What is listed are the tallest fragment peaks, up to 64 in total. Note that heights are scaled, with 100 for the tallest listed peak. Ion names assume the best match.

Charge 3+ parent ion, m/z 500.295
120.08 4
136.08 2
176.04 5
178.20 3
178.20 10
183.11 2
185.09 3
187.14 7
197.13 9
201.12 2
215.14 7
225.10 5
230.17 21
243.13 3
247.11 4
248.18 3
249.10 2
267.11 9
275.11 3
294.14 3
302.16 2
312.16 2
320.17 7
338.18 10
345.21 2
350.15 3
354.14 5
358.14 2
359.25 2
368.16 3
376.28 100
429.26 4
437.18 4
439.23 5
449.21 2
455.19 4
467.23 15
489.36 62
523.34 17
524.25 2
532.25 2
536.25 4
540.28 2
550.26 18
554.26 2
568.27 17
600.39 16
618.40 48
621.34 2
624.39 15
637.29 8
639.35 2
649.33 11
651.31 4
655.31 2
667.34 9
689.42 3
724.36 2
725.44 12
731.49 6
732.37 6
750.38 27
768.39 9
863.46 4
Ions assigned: 183.11 -> b2-H2O; 187.14 -> TI-CO internal; 197.13 -> TI-H2O internal; 201.12 -> b2; 215.14 -> TI internal; 225.10 -> SH internal; 230.17 -> whole tag; 243.13 -> IE internal; 249.10 -> HE-H2O internal; 267.11 -> HE internal; 320.17 -> b3-H2O; 338.18 -> b3; 350.15 -> HET-H2O internal; 354.14 -> SHE internal; 359.25 -> y1-NH3; 368.16 -> HET internal; 376.28 -> y1; 439.23 -> a4; 449.21 -> b4-H2O; 455.19 -> SHET internal; 467.23 -> b4; 489.36 -> y2; 540.28 -> a5; 550.26 -> b5-H2O; 568.27 -> b5; 600.39 -> y3-H2O; 618.40 -> y3; 639.35 -> a6; 649.33 -> b6-H2O; 667.34 -> b6; 731.49 -> y4; 750.38 -> b7-H2O; 768.39 -> b7; 863.46 -> b8-H2O
Match: LSHETVTIELK[TMT6plex] - 0.99
Mods: a TMT 6/10/11-plex tag on K11
Formula: C64[13C]4H116N15[15N]O21
Bond coverage: 9 of 10
Source protein: Small nuclear ribonucleoprotein Sm D1 (Snrpd1, P62315)
Protein positions: 10-20
Organism: Mus musculus
Observed mass: 1497.863 Da

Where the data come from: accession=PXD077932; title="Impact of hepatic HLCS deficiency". Species: Mus musculus. Conditions of this sample: run type: fraction series; material: liver; genotype: Hlcs floxed; time: 24 h fasted; tmt mix: eGFP-injected control and iCre-injected Hlcs liver knockout; fraction: 16. Digest: trypsin. Spectra were acquired by HCD fragmentation; the instrument was Orbitrap Fusion Lumos.